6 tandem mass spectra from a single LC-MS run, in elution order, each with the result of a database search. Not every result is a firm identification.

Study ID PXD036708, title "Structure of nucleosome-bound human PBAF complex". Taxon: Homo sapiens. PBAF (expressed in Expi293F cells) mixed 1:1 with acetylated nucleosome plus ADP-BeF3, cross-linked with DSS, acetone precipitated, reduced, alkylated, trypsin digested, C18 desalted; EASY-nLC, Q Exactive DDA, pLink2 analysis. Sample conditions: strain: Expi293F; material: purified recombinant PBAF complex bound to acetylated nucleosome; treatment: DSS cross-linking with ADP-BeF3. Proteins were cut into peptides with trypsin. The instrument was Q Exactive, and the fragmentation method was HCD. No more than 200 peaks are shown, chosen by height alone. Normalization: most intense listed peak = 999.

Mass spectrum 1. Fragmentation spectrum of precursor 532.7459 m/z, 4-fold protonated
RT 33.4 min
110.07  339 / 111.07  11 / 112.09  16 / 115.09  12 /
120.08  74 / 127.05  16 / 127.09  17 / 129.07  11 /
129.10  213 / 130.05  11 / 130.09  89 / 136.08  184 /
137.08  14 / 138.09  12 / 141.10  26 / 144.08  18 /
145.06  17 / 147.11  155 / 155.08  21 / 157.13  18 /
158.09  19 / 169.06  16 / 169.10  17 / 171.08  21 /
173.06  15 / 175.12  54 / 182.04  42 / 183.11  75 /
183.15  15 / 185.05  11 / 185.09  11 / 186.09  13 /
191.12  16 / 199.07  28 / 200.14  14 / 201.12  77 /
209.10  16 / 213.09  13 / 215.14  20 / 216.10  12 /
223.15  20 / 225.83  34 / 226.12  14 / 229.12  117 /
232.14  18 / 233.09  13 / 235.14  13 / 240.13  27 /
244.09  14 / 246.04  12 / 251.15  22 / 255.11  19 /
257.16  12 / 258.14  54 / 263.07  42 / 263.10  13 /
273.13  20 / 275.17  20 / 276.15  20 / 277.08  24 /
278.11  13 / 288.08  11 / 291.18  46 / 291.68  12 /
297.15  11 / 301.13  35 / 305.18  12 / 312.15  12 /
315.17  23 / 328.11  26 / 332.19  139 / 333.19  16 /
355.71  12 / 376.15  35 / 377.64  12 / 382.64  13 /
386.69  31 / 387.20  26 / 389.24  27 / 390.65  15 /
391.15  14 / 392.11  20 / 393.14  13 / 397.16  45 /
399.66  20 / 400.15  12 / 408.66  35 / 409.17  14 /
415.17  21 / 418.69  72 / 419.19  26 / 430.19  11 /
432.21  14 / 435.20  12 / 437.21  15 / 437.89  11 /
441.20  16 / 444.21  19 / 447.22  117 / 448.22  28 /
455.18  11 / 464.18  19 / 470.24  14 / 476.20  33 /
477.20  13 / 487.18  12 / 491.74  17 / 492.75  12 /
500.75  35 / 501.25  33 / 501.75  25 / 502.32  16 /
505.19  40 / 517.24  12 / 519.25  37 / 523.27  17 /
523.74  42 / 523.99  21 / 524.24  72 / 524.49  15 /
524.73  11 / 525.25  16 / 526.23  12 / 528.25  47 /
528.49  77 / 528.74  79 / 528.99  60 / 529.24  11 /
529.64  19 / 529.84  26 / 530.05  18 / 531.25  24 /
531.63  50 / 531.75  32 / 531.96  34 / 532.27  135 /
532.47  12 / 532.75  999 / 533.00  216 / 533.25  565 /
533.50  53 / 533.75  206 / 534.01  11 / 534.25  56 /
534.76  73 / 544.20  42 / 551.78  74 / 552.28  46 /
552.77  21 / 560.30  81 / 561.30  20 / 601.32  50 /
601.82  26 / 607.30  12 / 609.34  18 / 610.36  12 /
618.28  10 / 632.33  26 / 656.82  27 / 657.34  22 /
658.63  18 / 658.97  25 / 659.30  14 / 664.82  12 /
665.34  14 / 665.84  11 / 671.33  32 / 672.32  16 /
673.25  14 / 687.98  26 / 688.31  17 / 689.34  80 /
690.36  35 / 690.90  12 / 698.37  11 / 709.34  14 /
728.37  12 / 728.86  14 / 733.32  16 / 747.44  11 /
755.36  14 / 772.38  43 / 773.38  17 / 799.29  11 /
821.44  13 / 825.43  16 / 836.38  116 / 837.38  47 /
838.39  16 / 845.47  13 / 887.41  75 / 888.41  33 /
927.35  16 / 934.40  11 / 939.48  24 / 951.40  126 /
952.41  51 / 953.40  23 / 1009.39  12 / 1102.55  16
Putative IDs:
  HYNEEGS(-h2o)QVYNDAHILEK | 50%
  HYNEE(-h2o)GSQVYNDAHILEK | 30%
  another sequence or form | 20%
Marked peaks, taking the likeliest candidate:
ion	m/z
immonium H	110.07
immonium H M+1	111.07
y(1)-H2O	129.10
y(1)-NH3	130.09
immonium Y	136.08
immonium Y M+1	137.08
y(1)	147.11
internal GS(-h2o)Q	255.11
y(2)-H2O	258.14
a(2)	273.13
y(2)	276.15
internal S(-h2o)QV	297.15
b(2)	301.13
y(6)(2+)	355.71
y(3)	389.24
b(7)-H2O(2+)	391.15
internal YND	393.14
b(3)-H2O	397.16
b(7)(2+)	400.15
b(3)	415.17
b(8)-H2O(2+)	455.18
b(8)(2+)	464.18
y(8)(2+)	470.24
y(4)	502.32
b(9)-NH3(2+)	505.19
precursor-H2O(4+)	528.25
precursor-NH3(4+)	528.49
precursor-NH3(4+) M+1	528.74
precursor-NH3(4+) M+2	528.99
precursor-NH3(4+) M+3	529.24
precursor(4+)	532.75
precursor(4+) M+1	533.00
b(4)	544.20
y(9)(2+)	551.78
y(9)(2+) M+1	552.28
y(10)(2+)	601.32
y(10)(2+) M+1	601.82
b(16)(3+)	618.28
y(11)-NH3(2+)	656.82
y(11)(2+)	665.34
b(5)	673.25
y(13)(2+)	728.37
b(7)	799.29
y(7)	825.43
b(8)	927.35
y(8)	939.48
b(9)-NH3	1009.39
y(9)	1102.55

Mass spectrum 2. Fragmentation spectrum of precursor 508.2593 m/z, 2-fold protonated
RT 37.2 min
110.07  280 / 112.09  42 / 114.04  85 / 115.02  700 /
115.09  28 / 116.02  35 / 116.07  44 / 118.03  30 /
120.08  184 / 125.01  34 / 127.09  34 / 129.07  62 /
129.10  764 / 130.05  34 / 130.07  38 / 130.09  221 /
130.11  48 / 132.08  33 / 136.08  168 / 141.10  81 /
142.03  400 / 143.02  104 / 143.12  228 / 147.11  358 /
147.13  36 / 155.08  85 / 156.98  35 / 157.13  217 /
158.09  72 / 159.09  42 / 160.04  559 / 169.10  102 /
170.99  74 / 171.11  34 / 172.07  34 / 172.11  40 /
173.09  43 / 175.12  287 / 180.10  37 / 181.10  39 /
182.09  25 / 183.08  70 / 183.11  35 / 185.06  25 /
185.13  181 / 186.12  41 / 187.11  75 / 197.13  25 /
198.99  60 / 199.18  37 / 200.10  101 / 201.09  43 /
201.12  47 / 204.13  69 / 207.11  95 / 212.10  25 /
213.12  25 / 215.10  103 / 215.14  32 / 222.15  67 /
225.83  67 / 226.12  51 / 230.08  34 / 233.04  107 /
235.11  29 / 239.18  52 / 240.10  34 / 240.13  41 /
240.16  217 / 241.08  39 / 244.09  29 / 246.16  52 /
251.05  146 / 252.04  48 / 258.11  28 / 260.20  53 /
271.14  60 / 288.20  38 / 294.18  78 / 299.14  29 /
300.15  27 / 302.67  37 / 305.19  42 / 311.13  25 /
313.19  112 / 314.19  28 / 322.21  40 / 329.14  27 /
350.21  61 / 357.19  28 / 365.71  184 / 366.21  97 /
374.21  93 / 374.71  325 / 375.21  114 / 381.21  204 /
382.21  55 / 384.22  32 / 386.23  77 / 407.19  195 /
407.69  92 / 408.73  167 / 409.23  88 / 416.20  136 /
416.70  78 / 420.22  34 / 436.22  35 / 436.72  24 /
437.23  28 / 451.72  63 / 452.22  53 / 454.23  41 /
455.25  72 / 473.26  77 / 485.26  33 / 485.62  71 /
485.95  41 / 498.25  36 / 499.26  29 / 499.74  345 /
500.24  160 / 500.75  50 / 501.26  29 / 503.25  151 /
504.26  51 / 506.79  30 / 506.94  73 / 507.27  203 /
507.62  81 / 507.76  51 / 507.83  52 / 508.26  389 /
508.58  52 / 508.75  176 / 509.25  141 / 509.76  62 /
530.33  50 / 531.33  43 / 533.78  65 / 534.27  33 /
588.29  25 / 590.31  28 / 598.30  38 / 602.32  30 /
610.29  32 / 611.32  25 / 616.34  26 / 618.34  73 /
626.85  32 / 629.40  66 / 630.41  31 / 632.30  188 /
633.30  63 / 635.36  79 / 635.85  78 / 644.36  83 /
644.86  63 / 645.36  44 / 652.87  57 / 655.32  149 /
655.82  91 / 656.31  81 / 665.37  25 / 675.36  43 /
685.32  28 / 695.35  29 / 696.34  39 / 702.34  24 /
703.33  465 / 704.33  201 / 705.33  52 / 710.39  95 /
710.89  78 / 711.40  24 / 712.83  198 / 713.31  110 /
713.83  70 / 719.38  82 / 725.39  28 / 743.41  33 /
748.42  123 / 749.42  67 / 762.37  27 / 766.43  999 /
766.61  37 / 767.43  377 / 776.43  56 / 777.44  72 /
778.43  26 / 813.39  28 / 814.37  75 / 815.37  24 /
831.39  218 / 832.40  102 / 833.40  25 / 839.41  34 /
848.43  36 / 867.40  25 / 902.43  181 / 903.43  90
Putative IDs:
  IAQAEEQAR | 99%
Marked peaks:
ion	m/z
immonium R-NH3	112.09
a(2)	157.13
y(1)-NH3	158.09
y(1)	175.12
b(2)	185.13
y(2)	246.16
b(3)	313.19
b(3) M+1	314.19
y(3)-NH3	357.19
y(3)	374.21
b(4)	384.22
y(7)-H2O(2+)	407.19
y(7)(2+)	416.20
y(7)(2+) M+1	416.70
y(8)(2+)	451.72
y(8)(2+) M+1	452.22
y(4)	503.25
y(4) M+1	504.26
precursor(2+)	508.26
y(5)	632.30
y(5) M+1	633.30
y(6)-H2O	685.32
y(6)	703.33
y(7)-NH3	814.37
y(7)-NH3 M+1	815.37
y(7)	831.39
y(7) M+1	832.40
y(7) M+2	833.40
y(8)	902.43
y(8) M+1	903.43

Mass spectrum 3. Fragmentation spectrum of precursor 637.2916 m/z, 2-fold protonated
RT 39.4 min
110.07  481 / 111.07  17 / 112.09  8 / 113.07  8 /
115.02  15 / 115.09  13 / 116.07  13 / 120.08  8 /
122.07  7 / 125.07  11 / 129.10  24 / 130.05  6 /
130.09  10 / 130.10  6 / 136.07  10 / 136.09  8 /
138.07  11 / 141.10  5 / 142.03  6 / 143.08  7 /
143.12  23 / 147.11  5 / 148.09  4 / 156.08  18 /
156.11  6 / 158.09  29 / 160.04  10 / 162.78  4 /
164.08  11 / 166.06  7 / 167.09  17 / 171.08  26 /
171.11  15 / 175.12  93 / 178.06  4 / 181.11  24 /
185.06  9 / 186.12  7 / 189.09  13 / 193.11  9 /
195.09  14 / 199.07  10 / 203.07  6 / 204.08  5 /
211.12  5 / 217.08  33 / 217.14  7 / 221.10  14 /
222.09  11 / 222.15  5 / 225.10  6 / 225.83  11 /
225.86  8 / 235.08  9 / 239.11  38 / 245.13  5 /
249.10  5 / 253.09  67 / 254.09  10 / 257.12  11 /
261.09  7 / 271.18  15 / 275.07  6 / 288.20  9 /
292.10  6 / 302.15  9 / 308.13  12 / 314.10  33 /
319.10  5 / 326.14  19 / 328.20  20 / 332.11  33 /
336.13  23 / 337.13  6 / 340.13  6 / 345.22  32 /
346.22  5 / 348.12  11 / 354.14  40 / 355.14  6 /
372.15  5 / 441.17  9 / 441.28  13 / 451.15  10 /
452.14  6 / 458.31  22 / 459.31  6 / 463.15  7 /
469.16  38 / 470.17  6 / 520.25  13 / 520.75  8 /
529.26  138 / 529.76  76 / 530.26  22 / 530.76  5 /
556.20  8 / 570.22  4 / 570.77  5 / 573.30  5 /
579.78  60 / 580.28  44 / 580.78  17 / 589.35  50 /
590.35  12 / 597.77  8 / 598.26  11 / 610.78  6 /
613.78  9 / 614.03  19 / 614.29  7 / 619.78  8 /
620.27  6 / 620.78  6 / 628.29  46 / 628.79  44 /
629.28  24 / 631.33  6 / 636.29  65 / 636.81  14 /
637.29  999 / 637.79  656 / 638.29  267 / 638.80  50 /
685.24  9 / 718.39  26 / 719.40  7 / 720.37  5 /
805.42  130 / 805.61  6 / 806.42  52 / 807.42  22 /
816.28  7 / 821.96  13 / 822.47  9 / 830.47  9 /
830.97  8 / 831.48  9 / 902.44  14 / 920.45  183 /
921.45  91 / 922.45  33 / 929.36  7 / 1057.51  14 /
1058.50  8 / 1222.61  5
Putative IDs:
  N(deam)THDSEMLGLR | 99%
Marked peaks:
ion	m/z
immonium H	110.07
immonium H M+1	111.07
immonium R-NH3	112.09
internal LG-CO	143.12
y(1)-NH3	158.09
internal LG	171.11
y(1)	175.12
internal DS-H2O	185.06
a(2)	189.09
b(2)-H2O	199.07
internal DS	203.07
internal TH-CO	211.12
b(2)	217.08
internal ML-CO	217.14
internal TH-H2O	221.10
internal HD-CO	225.10
internal TH	239.11
internal ML	245.13
internal HD	253.09
internal HD M+1	254.09
internal EM	261.09
y(2)-NH3	271.18
y(2)	288.20
internal MLG	302.15
internal DSE-H2O	314.10
a(3)	326.14
y(3)-NH3	328.20
internal DSE	332.11
b(3)-H2O	336.13
b(3)-H2O M+1	337.13
internal HDS	340.13
y(3)	345.22
internal SEM	348.12
b(3)	354.14
b(3) M+1	355.14
a(4)	441.17
y(4)-NH3	441.28
b(4)-H2O	451.15
b(4)-NH3	452.14
y(4)	458.31
y(4) M+1	459.31
internal DSEM	463.15
b(4)	469.16
b(4) M+1	470.17
y(9)-H2O(2+)	520.25
y(9)-H2O(2+) M+1	520.75
y(9)(2+)	529.26
y(9)(2+) M+1	529.76
y(9)(2+) M+2	530.26
y(9)(2+) M+3	530.76
b(5)	556.20
y(10)-H2O(2+)	570.77
y(10)(2+)	579.78
y(10)(2+) M+1	580.28
y(10)(2+) M+2	580.78
y(5)	589.35
y(5) M+1	590.35
precursor-H2O(2+)	628.29
precursor-H2O(2+) M+1	628.79
precursor-H2O(2+) M+2	629.28
precursor(2+)	637.29
precursor(2+) M+1	637.79
precursor(2+) M+2	638.29
precursor(2+) M+3	638.80
b(6)	685.24
y(6)	718.39
y(6) M+1	719.40
y(7)	805.42
y(7) M+1	806.42
y(7) M+2	807.42
b(7)	816.28
y(8)-H2O	902.44
y(8)	920.45
y(8) M+1	921.45
y(8) M+2	922.45
b(8)	929.36
y(9)	1057.51
y(9) M+1	1058.50

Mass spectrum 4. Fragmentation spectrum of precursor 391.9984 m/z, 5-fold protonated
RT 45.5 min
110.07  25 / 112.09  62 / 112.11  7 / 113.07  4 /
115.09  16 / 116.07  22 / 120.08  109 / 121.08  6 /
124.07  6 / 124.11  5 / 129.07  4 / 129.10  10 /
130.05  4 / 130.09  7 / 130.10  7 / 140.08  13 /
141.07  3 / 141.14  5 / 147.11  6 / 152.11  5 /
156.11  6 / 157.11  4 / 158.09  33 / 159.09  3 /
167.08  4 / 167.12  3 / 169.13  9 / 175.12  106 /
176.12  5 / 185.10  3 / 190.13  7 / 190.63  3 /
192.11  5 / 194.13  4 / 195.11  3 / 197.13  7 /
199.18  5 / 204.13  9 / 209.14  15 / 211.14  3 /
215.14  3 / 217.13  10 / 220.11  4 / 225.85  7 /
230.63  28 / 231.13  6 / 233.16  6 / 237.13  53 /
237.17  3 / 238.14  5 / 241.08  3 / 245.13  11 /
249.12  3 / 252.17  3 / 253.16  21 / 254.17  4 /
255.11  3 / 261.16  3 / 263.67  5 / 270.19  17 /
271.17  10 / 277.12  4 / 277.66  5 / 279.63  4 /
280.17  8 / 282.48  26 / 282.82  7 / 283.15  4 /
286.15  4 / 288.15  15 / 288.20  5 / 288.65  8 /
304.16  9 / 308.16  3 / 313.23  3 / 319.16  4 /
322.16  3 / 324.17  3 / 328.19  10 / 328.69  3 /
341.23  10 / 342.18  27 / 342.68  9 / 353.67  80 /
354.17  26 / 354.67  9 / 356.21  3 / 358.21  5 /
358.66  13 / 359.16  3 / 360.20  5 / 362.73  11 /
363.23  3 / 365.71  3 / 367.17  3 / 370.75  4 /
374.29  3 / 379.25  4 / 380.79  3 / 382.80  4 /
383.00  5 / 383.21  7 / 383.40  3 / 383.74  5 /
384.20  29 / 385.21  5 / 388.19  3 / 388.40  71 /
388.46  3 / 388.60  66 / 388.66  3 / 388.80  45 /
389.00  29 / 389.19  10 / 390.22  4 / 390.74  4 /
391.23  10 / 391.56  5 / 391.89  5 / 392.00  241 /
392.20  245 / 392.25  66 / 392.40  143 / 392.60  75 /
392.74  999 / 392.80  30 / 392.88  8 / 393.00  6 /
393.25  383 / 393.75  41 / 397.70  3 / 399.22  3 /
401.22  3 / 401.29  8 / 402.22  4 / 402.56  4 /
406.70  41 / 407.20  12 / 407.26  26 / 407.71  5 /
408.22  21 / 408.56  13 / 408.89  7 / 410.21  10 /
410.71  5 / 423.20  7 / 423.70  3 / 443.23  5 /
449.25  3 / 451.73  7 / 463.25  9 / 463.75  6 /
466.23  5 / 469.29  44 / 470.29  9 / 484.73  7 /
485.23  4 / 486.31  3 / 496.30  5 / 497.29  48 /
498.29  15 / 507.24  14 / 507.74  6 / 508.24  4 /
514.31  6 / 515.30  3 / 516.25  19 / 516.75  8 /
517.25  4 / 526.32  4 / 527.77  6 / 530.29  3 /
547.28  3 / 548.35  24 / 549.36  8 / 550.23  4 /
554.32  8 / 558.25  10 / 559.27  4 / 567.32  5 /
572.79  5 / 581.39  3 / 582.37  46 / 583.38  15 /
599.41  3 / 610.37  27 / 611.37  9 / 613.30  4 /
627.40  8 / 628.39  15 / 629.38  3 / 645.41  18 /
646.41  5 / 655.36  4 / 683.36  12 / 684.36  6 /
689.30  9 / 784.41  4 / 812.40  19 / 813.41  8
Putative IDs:
  LRHFEELET(-h2o)IMDRER | 90%
Marked peaks:
ion	m/z
immonium H	110.07
immonium R-NH3	112.09
immonium F	120.08
immonium F M+1	121.08
y(1)-H2O	157.11
y(1)-NH3	158.09
internal T(-h2o)I-CO	169.13
y(1)	175.12
y(1) M+1	176.12
internal T(-h2o)I	197.13
b(3)(2+)	204.13
y(3)(2+)	230.63
y(3)(2+) M+1	231.13
internal FE-CO	249.12
b(2)-NH3	253.16
b(2)-NH3 M+1	254.17
b(2)	270.19
internal FE	277.12
b(4)(2+)	277.66
y(4)-NH3(2+)	279.63
y(2)-H2O	286.15
y(4)(2+)	288.15
y(4)(2+) M+1	288.65
y(2)	304.16
b(5)(2+)	342.18
b(5)(2+) M+1	342.68
y(5)(2+)	353.67
y(5)(2+) M+1	354.17
y(5)(2+) M+2	354.67
a(3)	379.25
precursor-H2O(5+)	388.40
precursor-NH3(5+)	388.60
precursor-NH3(5+) M+1	388.80
precursor-NH3(5+) M+2	389.00
b(3)-NH3	390.22
precursor(5+)	392.00
precursor(5+) M+1	392.20
precursor(5+) M+2	392.40
precursor(5+) M+3	392.60
b(6)-H2O(2+)	397.70
b(6)(2+)	406.70
y(6)(2+)	410.21
y(6)(2+) M+1	410.71
y(3)-NH3	443.23
y(7)(2+)	451.73
b(7)(2+)	463.25
b(7)(2+) M+1	463.75
y(8)-H2O(2+)	507.24
y(8)-H2O(2+) M+1	507.74
y(8)-H2O(2+) M+2	508.24
y(8)(2+)	516.25
y(8)(2+) M+1	516.75
y(8)(2+) M+2	517.25
a(4)	526.32
b(8)(2+)	527.77
b(4)	554.32
y(9)(2+)	572.79
a(5)	655.36
b(5)	683.36
b(5) M+1	684.36
y(5)-NH3	689.30
a(6)	784.41
b(6)	812.40
b(6) M+1	813.41

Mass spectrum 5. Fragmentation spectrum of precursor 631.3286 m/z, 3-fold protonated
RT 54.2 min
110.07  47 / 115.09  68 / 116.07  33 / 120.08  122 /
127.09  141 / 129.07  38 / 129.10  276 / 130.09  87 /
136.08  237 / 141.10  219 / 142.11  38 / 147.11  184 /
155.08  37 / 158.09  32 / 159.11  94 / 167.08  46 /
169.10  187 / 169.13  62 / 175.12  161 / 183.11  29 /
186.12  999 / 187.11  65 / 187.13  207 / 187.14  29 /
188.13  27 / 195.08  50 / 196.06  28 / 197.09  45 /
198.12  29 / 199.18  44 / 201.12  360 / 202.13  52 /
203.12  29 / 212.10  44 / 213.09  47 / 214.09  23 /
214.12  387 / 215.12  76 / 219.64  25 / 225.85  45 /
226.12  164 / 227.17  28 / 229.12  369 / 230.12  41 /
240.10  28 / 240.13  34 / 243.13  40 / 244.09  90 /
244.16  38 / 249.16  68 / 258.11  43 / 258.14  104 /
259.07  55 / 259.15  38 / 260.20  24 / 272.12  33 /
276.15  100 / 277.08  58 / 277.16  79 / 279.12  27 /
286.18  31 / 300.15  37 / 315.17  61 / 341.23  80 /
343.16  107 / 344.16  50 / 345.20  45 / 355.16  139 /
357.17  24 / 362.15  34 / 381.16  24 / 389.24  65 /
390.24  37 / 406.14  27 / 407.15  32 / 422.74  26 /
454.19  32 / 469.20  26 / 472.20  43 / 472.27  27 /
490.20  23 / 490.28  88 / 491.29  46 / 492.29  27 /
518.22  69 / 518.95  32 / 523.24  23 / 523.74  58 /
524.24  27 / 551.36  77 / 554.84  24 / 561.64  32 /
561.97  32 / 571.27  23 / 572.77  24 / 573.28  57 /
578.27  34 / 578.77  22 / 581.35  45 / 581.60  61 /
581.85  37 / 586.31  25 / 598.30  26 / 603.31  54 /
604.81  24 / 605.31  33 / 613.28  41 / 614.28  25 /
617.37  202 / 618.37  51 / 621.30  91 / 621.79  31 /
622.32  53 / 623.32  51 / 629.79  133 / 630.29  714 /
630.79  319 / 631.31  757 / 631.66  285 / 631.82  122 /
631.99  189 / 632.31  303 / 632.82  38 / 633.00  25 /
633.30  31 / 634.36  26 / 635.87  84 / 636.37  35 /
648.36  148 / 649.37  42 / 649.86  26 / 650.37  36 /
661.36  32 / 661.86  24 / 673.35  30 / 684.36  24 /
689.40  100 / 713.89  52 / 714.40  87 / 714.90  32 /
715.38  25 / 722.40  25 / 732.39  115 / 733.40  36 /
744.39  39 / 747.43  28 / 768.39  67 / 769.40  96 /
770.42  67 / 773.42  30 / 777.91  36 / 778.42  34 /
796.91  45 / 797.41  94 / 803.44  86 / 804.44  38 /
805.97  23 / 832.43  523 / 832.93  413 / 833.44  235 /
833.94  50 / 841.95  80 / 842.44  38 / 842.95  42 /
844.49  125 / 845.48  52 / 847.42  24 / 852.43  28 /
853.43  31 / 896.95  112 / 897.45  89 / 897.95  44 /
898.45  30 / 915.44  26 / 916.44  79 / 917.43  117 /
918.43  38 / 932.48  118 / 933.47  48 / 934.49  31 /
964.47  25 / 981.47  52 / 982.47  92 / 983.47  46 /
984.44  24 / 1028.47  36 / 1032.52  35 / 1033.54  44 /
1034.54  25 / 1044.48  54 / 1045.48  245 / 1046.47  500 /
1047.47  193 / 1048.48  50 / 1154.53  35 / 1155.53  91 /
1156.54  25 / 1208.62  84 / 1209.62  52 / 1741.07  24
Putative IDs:
  VEAGDVIYIEAN(deam)SGAVKR | 99%
Marked peaks:
ion	m/z
immonium Y	136.08
y(1)-NH3	158.09
y(1)	175.12
a(2)	201.12
a(2) M+1	202.13
b(2)	229.12
b(2) M+1	230.12
internal EAG-H2O	240.10
internal AGD	244.09
internal EAG	258.11
internal GDV	272.12
y(2)-NH3	286.18
b(3)	300.15
internal SGAV	315.17
internal AGDV	343.16
internal AGDV M+1	344.16
b(4)	357.17
b(5)-H2O	454.19
b(5)	472.20
b(6)	571.27
y(17)(3+)	598.30
y(11)(2+)	604.81
y(11)(2+) M+1	605.31
y(6)	617.37
y(12)(2+)	661.36
b(7)	684.36
y(7)-H2O	714.40
y(7)-NH3	715.38
y(7)	732.39
y(7) M+1	733.40
y(14)(2+)	768.39
y(15)(2+)	796.91
y(8)	803.44
y(8) M+1	804.44
y(16)(2+)	832.43
y(16)(2+) M+1	832.93
y(16)(2+) M+2	833.44
y(16)(2+) M+3	833.94
b(8)	847.42
y(17)(2+)	896.95
y(17)(2+) M+1	897.45
y(17)(2+) M+2	897.95
y(17)(2+) M+3	898.45
y(9)-NH3	915.44
y(9)	932.48
y(11)	1208.62
y(11) M+1	1209.62

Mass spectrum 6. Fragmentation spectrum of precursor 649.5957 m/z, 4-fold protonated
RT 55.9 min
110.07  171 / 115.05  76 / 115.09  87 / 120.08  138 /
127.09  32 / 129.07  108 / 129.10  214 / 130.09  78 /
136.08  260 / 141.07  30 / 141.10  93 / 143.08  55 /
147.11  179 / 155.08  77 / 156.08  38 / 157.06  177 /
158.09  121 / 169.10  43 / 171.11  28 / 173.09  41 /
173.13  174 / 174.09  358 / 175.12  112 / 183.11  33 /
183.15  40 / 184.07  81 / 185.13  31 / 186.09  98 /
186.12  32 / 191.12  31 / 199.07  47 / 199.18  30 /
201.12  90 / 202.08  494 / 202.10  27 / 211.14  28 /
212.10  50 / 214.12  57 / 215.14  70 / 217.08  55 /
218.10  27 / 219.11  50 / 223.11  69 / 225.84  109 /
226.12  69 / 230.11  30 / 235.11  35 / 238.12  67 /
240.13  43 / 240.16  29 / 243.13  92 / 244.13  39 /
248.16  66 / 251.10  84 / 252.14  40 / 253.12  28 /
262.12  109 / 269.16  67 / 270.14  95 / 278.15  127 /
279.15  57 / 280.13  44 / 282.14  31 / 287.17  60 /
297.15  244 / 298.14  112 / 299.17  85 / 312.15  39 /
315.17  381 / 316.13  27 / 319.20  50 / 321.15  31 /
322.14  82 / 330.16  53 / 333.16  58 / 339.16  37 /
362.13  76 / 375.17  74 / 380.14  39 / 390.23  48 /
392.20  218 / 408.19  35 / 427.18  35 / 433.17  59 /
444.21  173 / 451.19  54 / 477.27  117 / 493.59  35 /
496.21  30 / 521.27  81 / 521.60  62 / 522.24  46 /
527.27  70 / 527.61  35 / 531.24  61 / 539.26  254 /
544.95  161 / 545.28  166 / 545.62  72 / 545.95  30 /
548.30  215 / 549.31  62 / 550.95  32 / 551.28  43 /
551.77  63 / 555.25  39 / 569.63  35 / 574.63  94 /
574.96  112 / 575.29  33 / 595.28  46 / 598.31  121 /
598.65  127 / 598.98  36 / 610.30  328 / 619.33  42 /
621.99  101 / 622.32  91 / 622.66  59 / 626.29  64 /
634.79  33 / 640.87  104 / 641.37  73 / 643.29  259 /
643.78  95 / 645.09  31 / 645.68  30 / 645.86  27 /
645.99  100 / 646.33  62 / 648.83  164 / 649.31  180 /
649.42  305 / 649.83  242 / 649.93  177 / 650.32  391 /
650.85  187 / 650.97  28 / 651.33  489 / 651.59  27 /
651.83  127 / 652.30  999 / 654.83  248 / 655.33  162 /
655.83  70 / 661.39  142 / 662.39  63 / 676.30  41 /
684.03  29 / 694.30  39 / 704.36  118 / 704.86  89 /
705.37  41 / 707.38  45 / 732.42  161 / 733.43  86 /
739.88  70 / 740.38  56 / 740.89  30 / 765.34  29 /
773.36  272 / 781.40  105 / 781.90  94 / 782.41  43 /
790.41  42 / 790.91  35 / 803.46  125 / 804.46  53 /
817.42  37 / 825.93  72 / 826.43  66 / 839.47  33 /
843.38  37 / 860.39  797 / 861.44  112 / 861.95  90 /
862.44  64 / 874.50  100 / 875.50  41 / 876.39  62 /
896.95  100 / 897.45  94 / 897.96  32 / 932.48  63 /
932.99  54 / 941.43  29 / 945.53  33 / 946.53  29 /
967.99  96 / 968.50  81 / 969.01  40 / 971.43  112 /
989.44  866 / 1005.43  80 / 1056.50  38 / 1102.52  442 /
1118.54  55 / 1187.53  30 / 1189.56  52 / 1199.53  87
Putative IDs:
  KK(cam)VEHEISEGNVATAAAAALASAATK | 25%
  KKVEH(cam)EISEGNVATAAAAALASAATK | 20%
  KKVEHEISE(cam)GNVATAAAAALASAATK | 5%
  KKVEHE(cam)ISEGNVATAAAAALASAATK | 5%
  another sequence or form | 45%
Marked peaks, taking the likeliest candidate:
ion	m/z
immonium H	110.07
y(1)-H2O	129.10
y(1)-NH3	130.09
y(1)	147.11
y(2)	248.16
b(6)(3+)	270.14
y(3)	319.20
y(4)	390.23
y(5)	477.27
b(13)(3+)	493.59
b(14)(3+)	527.27
b(14)(3+) M+1	527.61
y(6)	548.30
y(6) M+1	549.31
b(15)(3+)	550.95
b(16)(3+)	574.63
b(16)(3+) M+1	574.96
b(16)(3+) M+2	575.29
b(17)(3+)	598.31
b(17)(3+) M+1	598.65
b(18)(3+)	621.99
b(18)(3+) M+1	622.32
b(18)(3+) M+2	622.66
precursor-H2O(4+)	645.09
b(11)(2+)	654.83
b(11)(2+) M+1	655.33
b(11)(2+) M+2	655.83
y(7)	661.39
y(7) M+1	662.39
b(12)(2+)	704.36
b(12)(2+) M+1	704.86
b(12)(2+) M+2	705.37
y(8)	732.42
y(8) M+1	733.43
b(13)(2+)	739.88
b(13)(2+) M+1	740.38
b(13)(2+) M+2	740.89
b(14)-H2O(2+)	781.40
b(14)-H2O(2+) M+1	781.90
b(14)(2+)	790.41
b(14)(2+) M+1	790.91
y(9)	803.46
y(9) M+1	804.46
b(15)(2+)	825.93
b(15)(2+) M+1	826.43
b(16)(2+)	861.44
b(16)(2+) M+1	861.95
y(10)	874.50
y(10) M+1	875.50
b(17)(2+)	896.95
b(17)(2+) M+1	897.45
b(17)(2+) M+2	897.96
b(18)(2+)	932.48
b(18)(2+) M+1	932.99
y(11)	945.53
y(11) M+1	946.53
b(19)(2+)	967.99
b(19)(2+) M+1	968.50
b(19)(2+) M+2	969.01